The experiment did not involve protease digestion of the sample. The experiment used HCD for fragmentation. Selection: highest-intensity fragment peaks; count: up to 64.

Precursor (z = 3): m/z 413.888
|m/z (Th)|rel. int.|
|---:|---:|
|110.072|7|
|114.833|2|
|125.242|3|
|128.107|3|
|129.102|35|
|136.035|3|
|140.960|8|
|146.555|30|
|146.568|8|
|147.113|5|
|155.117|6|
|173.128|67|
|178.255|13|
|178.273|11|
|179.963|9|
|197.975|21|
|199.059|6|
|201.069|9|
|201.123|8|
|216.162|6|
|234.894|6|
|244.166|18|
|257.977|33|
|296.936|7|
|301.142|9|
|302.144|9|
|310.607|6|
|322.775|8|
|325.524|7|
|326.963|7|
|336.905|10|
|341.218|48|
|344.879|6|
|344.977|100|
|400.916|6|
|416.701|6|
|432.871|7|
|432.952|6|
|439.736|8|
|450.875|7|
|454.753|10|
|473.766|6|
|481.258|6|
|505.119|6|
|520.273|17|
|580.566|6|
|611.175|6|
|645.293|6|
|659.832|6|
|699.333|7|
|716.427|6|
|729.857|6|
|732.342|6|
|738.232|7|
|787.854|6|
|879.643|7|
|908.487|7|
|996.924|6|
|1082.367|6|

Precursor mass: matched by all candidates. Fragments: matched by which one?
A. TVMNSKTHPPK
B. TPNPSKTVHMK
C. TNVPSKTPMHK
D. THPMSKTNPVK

Answer: A
Per candidate, the matched b and y ions number 7 for A, 1 for B, 1 for C and 1 for D.

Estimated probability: 99%
Assigned peaks: 110.072 = immonium H, 129.102 = y1-H2O, 147.113 = y1, 173.128 = a2, 201.123 = b2, 244.166 = y2, 341.218 = y3, 454.753 = y8(2+), 520.273 = y9(2+), 908.487 = y8